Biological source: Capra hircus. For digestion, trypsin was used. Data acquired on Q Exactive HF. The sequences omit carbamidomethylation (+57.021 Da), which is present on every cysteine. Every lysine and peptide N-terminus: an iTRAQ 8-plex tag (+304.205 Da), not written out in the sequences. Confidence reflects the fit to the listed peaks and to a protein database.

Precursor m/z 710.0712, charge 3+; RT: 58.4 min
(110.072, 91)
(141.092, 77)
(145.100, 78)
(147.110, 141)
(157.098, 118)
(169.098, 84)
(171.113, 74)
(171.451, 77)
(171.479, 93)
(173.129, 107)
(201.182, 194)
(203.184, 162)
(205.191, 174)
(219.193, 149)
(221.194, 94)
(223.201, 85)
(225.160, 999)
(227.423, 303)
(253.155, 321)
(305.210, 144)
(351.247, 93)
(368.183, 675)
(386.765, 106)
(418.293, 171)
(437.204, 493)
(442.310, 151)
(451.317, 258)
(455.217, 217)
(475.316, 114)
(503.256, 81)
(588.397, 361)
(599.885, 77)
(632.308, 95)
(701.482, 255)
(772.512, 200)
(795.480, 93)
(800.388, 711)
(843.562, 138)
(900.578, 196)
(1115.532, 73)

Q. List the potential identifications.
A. LGLLAAGLDSLPAESSGPR
Est. probability: 0.99

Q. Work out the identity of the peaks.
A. y5 503.256 | y6 632.308 | y8 800.388 | y11 1115.532 | b1 418.293 | b2 475.316 | b3 588.397 | b4 701.482 | b5 772.512 | b6 843.562 | b7 900.578 | tag ion 305.210

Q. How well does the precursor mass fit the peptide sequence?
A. The mass error is +3.5 ppm, as the calculated m/z is 710.0687.

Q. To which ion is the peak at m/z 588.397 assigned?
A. Peak at m/z 588.397, assigned b3: the first 3 residues (LGL), charge 1+.